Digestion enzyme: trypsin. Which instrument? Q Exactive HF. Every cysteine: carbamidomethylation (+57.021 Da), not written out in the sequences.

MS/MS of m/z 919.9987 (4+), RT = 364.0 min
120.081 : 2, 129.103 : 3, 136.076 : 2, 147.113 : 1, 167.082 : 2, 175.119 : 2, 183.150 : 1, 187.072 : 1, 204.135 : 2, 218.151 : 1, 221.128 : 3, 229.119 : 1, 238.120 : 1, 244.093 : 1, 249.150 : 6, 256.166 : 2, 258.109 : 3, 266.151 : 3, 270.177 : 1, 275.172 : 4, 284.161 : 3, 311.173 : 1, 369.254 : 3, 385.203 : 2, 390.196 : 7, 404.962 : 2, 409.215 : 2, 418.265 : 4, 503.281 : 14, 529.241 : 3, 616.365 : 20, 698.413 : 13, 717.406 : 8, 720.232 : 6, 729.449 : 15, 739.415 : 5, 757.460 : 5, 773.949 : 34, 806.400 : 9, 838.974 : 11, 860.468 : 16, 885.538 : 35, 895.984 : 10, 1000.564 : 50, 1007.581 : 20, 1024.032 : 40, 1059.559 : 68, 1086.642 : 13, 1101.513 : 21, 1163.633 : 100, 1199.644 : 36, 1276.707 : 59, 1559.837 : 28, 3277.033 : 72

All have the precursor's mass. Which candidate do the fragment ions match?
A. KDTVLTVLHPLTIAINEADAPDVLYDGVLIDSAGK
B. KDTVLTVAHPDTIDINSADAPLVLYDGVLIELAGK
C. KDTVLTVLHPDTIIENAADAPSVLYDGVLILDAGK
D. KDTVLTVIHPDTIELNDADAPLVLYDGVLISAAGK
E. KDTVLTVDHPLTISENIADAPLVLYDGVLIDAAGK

Choice C (KDTVLTVLHPDTIIENAADAPSVLYDGVLILDAGK). b and y ions with a match: 5 for A, 4 for B, 17 for C, 6 for D and 5 for E.

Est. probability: 0.99
Peak annotations: {"y1": 147.113, "y2": 204.135, "y3": 275.172, "y4": 390.196, "y5": 503.281, "y6": 616.365, "y7": 729.449, "y9": 885.538, "y10": 1000.564, "y11": 1163.633, "y12": 1276.707, "b7": 757.460, "b9": 1007.581, "b13^2+": 717.406, "b14^2+": 773.949, "b19^2+": 1024.032, "b20^2+": 1059.559, "y1-H2O": 129.103, "b10-H2O": 1086.642, "internal-AD": 187.072, "internal-LD": 229.119, "internal-EN": 244.093, "internal-AAD": 258.109, "internal-PSV-H2O": 266.151, "internal-PSV": 284.161, "Y immonium": 136.076}